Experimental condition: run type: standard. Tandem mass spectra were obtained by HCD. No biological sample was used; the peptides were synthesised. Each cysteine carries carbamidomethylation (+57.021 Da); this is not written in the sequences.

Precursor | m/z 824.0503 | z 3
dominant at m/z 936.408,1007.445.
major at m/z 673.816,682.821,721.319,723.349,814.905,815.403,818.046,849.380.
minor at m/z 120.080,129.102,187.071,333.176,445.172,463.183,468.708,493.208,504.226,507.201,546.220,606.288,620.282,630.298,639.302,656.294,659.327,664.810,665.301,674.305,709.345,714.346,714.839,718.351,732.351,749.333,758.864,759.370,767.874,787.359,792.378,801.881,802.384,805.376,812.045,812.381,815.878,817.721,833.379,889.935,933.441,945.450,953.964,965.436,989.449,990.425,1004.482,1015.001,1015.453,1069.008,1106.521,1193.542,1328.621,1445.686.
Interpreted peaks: 333.176 is y3, 493.208 is y4, 606.288 is y5, 721.319 is y6, 849.380 is y7, 936.408 is y8, 468.708 is y8++, 1007.445 is y9, 504.226 is y9++, 1106.521 is y10, 1193.542 is y11, 889.935 is y16++, 953.964 is y17++, 1004.482 is y18++, 1069.008 is y19++, 187.071 is b2, 463.183 is b4, 805.376 is b7, 639.302 is b11++, 682.821 is b12++, 732.351 is b13++, 767.874 is b14++, 129.102 is y1-H2O, 990.425 is y9-NH3, 945.450 is y17-NH3++, 445.172 is b4-H2O, 546.220 is b5-H2O, 787.359 is b7-H2O, 630.298 is b11-H2O++, 673.816 is b12-H2O++, 674.305 is b12-NH3++, 1445.686 is b13-H2O, 723.349 is b13-H2O++, 758.864 is b14-H2O++, 802.384 is b15-H2O++, 818.046 is p-H2O+++, 120.080 is imm(F), 759.370 is b14-H2O++ isotope
Peptide call: EGFETQLKTNESVASQDICGEK
Confidence in the match: 0.99
Mods: only the fixed ones | Elemental formula: C102H164N28O41S | Calculated monoisotopic mass: 2469.1329 Da | Explained intensity: 69% | Residues the ladder does not order: E1-G2, K8-E11, G20-K22